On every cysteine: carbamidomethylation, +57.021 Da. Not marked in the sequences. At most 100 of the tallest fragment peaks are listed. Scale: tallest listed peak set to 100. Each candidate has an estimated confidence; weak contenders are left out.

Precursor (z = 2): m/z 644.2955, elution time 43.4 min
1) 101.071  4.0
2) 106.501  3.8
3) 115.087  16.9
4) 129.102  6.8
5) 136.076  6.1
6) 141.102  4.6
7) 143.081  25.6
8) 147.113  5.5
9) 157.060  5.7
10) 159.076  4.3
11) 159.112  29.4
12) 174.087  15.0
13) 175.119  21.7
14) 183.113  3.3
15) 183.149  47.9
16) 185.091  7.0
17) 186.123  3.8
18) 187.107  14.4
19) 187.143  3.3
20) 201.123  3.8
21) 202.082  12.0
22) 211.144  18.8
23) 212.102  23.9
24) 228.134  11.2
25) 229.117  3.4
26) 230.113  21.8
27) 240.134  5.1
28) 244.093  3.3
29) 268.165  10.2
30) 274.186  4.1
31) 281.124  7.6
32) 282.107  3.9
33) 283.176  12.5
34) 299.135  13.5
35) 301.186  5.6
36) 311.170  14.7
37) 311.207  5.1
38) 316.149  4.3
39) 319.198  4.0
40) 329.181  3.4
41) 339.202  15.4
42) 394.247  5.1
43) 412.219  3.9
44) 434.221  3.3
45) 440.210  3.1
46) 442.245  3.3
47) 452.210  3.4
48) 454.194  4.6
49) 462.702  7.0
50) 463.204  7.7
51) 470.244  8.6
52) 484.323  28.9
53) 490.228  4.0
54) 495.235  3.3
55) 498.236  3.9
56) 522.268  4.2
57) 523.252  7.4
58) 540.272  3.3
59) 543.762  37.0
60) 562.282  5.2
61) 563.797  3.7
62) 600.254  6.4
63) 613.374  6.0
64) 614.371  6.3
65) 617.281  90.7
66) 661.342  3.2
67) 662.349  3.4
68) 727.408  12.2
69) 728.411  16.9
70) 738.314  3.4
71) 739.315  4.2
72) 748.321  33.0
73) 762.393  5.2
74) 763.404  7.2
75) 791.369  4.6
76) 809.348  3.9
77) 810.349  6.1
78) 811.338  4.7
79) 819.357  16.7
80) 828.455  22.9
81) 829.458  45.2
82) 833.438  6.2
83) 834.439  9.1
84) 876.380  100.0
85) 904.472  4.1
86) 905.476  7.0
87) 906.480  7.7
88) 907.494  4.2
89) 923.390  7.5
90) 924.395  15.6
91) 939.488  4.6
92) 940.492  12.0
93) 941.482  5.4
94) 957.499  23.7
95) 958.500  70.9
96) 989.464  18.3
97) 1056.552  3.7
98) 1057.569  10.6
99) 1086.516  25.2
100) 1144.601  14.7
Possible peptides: {"NSPIGAMPGCQR": 0.90}
Modified residues: only the fixed ones | Elemental formula: C51H86N18O17S2 | Error: -7.4 ppm | Backbone bonds with an ion: 8 of 11 | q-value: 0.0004 | Precursor neutral mass: 1286.576 Da | Order taken from the database: N1-S2, P8-G9, C10-Q11
Marked peaks: 175.12 is y1; 463.20 is y3; 617.28 is y5; 748.32 is y6; 819.36 is y7; 876.38 is y8; 989.46 is y9; 495.24 is y9++; 1086.52 is y10; 543.76 is y10++; 202.08 is b2; 299.14 is b3; 412.22 is b4; 540.27 is b6; 600.25 is y5-NH3; 281.12 is b3-H2O; 282.11 is b3-NH3; 452.21 is b5-NH3; 522.27 is b6-H2O; 523.25 is b6-NH3; 174.09 is a2; 268.17 is int(PIG); 339.20 is int(PIGA); 470.24 is int(PIGAM); 101.07 is imm Q

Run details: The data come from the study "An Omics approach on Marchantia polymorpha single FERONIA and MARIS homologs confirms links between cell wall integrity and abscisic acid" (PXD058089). The biological source of the sample is Marchantia polymorpha. Digestion protease: trypsin. The instrument was Q Exactive Plus, and the fragmentation method was HCD.